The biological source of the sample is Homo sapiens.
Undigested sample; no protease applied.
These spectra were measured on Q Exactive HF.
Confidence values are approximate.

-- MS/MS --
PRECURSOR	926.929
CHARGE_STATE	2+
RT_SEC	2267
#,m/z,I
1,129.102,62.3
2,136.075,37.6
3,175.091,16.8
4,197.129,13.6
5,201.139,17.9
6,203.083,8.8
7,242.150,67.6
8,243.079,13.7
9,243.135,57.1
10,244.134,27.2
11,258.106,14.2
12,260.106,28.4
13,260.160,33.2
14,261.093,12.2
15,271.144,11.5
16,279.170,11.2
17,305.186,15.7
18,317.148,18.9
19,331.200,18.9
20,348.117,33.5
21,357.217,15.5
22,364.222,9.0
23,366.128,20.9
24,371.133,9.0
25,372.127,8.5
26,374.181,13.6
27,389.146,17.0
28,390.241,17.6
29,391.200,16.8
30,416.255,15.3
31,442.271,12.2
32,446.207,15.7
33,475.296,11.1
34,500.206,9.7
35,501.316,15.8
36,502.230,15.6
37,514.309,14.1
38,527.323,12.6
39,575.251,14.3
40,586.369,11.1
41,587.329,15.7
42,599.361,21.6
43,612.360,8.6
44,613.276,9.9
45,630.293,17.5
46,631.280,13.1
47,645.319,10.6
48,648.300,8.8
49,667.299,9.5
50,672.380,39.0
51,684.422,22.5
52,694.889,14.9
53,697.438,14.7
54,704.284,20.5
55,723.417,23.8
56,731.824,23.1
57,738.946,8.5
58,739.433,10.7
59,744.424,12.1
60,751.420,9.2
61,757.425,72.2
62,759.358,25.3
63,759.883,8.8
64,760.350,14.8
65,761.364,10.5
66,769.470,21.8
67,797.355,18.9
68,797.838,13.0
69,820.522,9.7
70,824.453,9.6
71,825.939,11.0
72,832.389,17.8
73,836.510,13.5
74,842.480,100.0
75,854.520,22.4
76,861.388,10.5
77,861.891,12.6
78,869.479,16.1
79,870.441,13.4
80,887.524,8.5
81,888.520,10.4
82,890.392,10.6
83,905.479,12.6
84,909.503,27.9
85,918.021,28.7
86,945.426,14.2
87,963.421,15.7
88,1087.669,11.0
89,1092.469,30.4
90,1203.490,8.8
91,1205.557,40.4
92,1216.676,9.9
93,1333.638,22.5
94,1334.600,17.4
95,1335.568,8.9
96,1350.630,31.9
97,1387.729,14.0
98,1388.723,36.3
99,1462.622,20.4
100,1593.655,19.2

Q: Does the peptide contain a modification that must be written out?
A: The answer is no.

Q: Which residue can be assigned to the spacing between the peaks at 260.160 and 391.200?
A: Peak-to-peak difference 131.040; matches methionine (M), residue mass 131.040.

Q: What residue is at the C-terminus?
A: Leucine or isoleucine, written L/I.

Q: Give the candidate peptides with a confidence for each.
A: AMKDEEKMEIQEMQL
P(correct): 90%
Next best: AMKDEEKMELQEMQL (10%)

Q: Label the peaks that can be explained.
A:
m/z 260.160: y2
m/z 391.200: y3
m/z 648.300: y5
m/z 203.083: b2
m/z 446.207: b4
m/z 575.251: b5
m/z 704.284: b6
m/z 832.389: b7
m/z 963.421: b8
m/z 1092.469: b9
m/z 1205.557: b10
m/z 1333.638: b11
m/z 667.299: b11++
m/z 731.824: b12++
m/z 797.355: b13++
m/z 861.388: b14++
m/z 242.150: y2-H2O
m/z 243.135: y2-NH3
m/z 374.181: y3-NH3
m/z 502.230: y4-H2O
m/z 630.293: y5-H2O
m/z 631.280: y5-NH3
m/z 945.426: b8-H2O
m/z 175.091: a2
m/z 389.146: internal QEM
m/z 861.891: b14++ isotope